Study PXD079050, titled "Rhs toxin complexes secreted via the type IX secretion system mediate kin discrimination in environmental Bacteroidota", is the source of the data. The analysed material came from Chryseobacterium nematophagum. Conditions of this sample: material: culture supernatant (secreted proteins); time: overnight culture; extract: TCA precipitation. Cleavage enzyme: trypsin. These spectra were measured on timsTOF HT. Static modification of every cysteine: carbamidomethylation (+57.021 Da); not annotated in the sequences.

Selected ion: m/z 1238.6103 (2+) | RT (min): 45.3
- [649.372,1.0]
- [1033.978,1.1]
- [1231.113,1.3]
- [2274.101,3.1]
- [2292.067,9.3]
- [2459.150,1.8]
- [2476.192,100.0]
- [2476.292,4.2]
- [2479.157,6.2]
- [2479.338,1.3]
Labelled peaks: 1033.978 -> y_19++ | 2274.101 -> y_21-H2O | 2292.067 -> y_21 | 2476.192 -> prec
Match: AIPQMADSDEVAENIDKSLSNTK [0.60]; other [0.40]
Neutral mass: 2475.206 Da